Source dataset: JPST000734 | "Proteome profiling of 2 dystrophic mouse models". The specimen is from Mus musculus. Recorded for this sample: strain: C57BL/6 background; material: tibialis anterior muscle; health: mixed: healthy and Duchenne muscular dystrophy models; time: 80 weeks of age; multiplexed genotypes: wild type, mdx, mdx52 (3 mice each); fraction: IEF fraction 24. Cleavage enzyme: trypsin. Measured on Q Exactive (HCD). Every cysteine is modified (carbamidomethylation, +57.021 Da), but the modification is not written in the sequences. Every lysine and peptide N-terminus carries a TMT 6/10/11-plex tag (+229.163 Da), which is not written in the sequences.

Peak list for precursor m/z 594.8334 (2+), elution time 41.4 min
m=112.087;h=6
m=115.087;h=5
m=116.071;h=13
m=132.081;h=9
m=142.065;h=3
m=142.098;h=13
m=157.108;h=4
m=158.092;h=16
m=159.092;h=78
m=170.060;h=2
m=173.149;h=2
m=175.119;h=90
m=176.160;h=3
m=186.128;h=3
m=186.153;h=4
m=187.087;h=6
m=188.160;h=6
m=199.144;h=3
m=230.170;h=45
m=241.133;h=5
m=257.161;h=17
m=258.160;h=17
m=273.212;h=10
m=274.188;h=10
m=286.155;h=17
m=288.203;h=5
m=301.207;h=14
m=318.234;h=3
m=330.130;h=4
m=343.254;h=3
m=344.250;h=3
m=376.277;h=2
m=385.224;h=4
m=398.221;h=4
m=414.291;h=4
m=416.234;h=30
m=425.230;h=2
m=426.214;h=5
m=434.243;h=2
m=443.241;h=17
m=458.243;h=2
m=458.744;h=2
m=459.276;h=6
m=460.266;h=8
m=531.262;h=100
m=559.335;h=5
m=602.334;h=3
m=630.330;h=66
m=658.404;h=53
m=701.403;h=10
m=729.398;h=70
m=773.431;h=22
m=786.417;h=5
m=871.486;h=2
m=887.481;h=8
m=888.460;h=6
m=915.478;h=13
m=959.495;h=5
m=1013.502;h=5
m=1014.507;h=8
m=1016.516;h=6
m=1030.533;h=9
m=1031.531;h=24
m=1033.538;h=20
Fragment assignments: [(175.119, "y1 +R"), (274.188, "y2 +V"), (460.266, "y3 +W"), (559.335, "y4 +V"), (658.404, "y5 +V"), (773.431, "y6 +D"), (888.460, "y7 +D"), (301.207, "b1 +A"), (416.234, "b2 +D"), (531.262, "b3 +D"), (630.330, "b4 +V"), (729.398, "b5 +V"), (915.478, "b6 +W"), (157.108, "y1-18"), (158.092, "y1-17"), (257.161, "y2-17"), (443.241, "y3-17"), (398.221, "b2-18"), (273.212, "a1"), (602.334, "a4"), (701.403, "a5"), (887.481, "a6"), (199.144, "int(VV)"), (258.160, "int(VW-28)"), (286.155, "int(VW)"), (330.130, "int(DDV)"), (385.224, "int(VVW)"), (112.087, "imm. R-17"), (159.092, "imm. W"), (230.170, "cleaved tag")]
Top hit: ADDVVWVR
P(correct): 0.99
Modifications: only the fixed ones; Monoisotopic mass: 1187.6502 Da; Bond coverage: 7 of 7; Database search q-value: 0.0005; Measured neutral mass: 1187.652 Da